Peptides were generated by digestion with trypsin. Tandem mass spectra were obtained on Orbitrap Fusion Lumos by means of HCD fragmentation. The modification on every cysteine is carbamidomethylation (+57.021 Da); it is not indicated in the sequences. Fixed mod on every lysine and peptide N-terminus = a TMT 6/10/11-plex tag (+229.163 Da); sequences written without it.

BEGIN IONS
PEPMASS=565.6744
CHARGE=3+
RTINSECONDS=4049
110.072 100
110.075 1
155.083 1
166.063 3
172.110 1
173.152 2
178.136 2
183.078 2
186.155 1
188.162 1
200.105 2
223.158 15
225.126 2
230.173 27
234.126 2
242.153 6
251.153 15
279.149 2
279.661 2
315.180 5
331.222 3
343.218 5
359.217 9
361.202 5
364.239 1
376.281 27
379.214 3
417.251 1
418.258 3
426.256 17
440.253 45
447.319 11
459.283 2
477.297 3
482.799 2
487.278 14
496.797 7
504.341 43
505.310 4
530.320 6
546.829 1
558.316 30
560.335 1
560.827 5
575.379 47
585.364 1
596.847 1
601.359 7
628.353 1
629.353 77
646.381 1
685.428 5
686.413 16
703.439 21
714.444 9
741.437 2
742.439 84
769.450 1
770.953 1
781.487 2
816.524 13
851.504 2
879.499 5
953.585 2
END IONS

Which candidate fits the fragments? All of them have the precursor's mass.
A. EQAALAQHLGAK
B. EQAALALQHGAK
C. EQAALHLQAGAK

Best fit: C
Ion matches (b and y): 10 for A, 11 for B and 17 for C.

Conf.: confident
Fragment assignments:
- H immonium, 110.07
- b5+, 742.44
- b4+, 629.35
- y4+, 575.38
- b6++, 440.25
- y3+, 504.34
- b3+, 558.32
- whole tag, 230.17
- y1+, 376.28
- y5+, 703.44
- y5-NH3+, 686.41
- internal-LH-CO, 223.16
- internal-LH, 251.15
- b2+, 487.28
- y6+, 816.52
- y2+, 447.32
- b1+, 359.22
- a5+, 714.44
- a4+, 601.36
- b7++, 496.80
- a3+, 530.32
- internal-LQ, 242.15
- b6+, 879.50
- b8++, 560.83
- y7++, 477.30
- a1+, 331.22
- internal-HLQ, 379.21
- a6+, 851.50
- internal-QA, 200.11
- a2+, 459.28
- y7+, 953.59
- internal-LHL, 364.24
- internal-QA-CO, 172.11